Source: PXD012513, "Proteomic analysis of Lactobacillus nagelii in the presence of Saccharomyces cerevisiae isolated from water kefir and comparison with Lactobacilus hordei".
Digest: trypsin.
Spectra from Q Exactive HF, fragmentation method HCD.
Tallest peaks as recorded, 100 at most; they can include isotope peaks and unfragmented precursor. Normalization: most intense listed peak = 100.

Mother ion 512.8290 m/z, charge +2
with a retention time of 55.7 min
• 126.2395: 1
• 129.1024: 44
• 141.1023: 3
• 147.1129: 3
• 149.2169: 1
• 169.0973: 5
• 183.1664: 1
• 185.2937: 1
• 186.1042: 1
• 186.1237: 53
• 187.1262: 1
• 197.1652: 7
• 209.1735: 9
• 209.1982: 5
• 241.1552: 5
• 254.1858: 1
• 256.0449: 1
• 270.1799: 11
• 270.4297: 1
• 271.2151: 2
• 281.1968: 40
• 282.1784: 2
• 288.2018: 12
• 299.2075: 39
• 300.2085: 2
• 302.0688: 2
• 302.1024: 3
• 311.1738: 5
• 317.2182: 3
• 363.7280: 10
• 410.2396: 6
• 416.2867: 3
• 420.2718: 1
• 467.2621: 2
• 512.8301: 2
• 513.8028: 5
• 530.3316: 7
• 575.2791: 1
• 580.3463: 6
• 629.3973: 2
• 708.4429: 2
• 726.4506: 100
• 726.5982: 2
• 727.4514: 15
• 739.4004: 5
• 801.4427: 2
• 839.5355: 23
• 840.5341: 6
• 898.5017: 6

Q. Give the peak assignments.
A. 147.1129: y1 | 317.2182: y3 | 416.2867: y4 | 530.3316: y5 | 629.3973: y6 | 726.4506: y7 | 363.7280: y7++ | 839.5355: y8 | 420.2718: y8++ | 186.1237: b2 | 299.2075: b3 | 708.4429: b7 | 129.1024: y1-H2O | 169.0973: b2-NH3 | 281.1968: b3-H2O | 282.1784: b3-NH3 | 271.2151: a3 | 512.8301: precursor++ | 270.1799: internal-VGL | 311.1738: internal-PVN | 410.2396: internal-PVNV | 467.2621: internal-PVNVG | 580.3463: internal-PVNVGL | 187.1262: b2 iso1 | 300.2085: b3 iso1 | 727.4514: y7 iso1 | 840.5341: y8 iso1

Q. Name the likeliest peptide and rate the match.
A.
  GKLPVNVGLK, 99%

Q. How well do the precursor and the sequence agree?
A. With a calculated m/z of 512.8293, the error comes to -0.6 ppm.